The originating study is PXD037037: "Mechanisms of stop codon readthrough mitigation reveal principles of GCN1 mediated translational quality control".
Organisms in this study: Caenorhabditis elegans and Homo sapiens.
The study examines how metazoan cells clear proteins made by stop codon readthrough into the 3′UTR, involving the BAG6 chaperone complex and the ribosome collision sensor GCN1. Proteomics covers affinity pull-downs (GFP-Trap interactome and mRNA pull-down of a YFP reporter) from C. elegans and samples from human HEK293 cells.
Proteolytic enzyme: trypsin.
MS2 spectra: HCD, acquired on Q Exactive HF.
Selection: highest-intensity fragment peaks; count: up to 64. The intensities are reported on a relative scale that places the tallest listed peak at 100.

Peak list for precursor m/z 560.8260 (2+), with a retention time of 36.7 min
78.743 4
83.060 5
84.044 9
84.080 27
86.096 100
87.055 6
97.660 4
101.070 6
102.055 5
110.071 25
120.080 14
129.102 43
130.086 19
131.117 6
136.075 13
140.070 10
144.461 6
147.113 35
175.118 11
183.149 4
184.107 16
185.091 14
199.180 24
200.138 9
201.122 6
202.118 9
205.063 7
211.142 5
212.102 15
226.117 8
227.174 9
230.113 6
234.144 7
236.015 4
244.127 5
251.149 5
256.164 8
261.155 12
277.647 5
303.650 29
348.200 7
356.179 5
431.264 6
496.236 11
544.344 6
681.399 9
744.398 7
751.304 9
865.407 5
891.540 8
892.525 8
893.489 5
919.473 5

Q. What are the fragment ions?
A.
147.113	y1
261.155	y2
431.264	y4
544.344	y5
681.399	y6
891.540	y8
230.113	b2
129.102	y1-H2O
130.086	y1-NH3
244.127	y2-NH3
212.102	b2-H2O
744.398	b7-NH3
101.070	a1
202.118	a2
183.149	int(PL-CO)
211.142	int(PL)
251.149	int(LH)
348.200	int(PLH)
84.044	immonium Q-NH3
84.080	immonium K-NH3
86.096	immonium L/I
87.055	immonium N
110.071	immonium H

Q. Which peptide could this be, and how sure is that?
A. QTPLHIAVNK, probability 99%

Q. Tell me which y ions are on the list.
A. y1, y2, y4, y5, y6 and y8.

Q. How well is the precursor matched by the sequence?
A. Expected m/z 560.8273; deviation -2.3 ppm.

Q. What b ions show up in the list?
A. b2.